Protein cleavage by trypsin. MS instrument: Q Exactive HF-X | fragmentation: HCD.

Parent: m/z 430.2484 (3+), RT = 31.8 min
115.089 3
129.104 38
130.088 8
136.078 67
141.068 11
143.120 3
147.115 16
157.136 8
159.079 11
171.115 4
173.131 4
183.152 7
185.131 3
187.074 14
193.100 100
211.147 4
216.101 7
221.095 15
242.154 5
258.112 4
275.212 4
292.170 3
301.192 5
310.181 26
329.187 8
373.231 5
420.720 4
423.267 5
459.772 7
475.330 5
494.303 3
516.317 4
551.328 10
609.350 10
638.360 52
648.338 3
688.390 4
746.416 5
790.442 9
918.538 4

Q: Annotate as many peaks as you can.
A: y1-H2O at 129.10, y1 at 147.12, b2 at 187.07, a2 at 159.08, y11++ at 609.35, y7 at 790.44, y1-NH3 at 130.09, y8++ at 459.77, y4 at 475.33, y2 at 275.21, y8 at 918.54, y9++ at 516.32, b3 at 258.11

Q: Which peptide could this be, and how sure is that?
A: ADALKDAESLKK - confident, 99%

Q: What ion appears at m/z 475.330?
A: m/z 475.330 is assigned as y4, that is, the last 4 residues (SLKK), charge 1+.

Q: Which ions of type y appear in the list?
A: y1, y2, y4, y7, y8, y9 and y11.